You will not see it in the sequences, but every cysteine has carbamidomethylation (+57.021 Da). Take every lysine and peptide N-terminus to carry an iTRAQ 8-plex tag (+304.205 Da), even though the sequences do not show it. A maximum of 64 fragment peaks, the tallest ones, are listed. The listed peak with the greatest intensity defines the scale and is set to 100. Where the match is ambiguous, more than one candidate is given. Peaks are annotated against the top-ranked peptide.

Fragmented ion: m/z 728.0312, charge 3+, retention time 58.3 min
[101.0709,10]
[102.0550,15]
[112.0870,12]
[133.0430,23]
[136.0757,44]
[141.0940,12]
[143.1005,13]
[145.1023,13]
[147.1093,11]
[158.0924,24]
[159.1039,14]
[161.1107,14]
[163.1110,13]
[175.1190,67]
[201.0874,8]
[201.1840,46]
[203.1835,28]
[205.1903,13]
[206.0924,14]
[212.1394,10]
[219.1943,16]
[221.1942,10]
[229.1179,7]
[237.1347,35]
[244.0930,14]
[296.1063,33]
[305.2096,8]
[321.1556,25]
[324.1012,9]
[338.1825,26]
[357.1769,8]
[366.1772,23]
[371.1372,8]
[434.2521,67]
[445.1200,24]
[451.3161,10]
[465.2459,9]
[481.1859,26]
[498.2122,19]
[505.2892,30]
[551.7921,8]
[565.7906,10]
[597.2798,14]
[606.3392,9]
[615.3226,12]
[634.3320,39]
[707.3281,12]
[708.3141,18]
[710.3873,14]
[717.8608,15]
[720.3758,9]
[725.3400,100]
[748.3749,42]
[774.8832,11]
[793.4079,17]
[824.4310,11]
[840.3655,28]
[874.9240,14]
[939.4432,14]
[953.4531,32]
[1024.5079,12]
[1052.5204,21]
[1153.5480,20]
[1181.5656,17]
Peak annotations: 175.1190 y1 +R | 338.1825 y2 +Y | 498.2122 y3 +C | 597.2798 y4 +V | 725.3400 y5 +Q | 840.3655 y6 +D | 953.4531 y7 +L | 1052.5204 y8 +V | 1181.5656 y9 +E | 717.8608 y11^2+ +PR | 774.8832 y12^2+ +N | 874.9240 y14^2+ +AE | 434.2521 b1 +E | 505.2892 b2 +A | 634.3320 b3 +E | 748.3749 b4 +N | 565.7906 b7^2+ +PRE | 615.3226 b8^2+ +V | 793.4079 b11^2+ +LDQ | 158.0924 y1-NH3 | 321.1556 y2-NH3 | 481.1859 y3-NH3 | 708.3141 y5-NH3 | 720.3758 b10-H2O^2+ | 606.3392 a3 | 201.0874 AE internal | 229.1179 EV internal | 244.0930 EN internal | 296.1063 CY-CO internal | 324.1012 CY internal | 357.1769 LDQ internal | 710.3873 PREVLD internal | 101.0709 immonium Q | 102.0550 immonium E | 112.0870 immonium R-NH3 | 133.0430 immonium C(cam) | 136.0757 immonium Y | 305.2096 whole tag
Candidate: EAENPREVLDQVCYR
Match probability: 0.99
Error: -3.4 ppm | Explained intensity: 69% | Protein: Splicing factor 3A subunit 1 (Sf3a1, D3ZQM0) | Residues: 232-246 | Precursor neutral mass: 2181.072 Da | Residues whose order the peaks leave open: P5-R6

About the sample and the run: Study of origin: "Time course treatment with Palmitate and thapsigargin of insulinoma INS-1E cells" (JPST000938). Taxon: Rattus rattus. Recorded for this sample: material: INS-1E insulinoma cells; strain: INS-1E. The peptides result from digestion with trypsin. Fragmentation by HCD; spectra measured on LTQ Orbitrap Velos.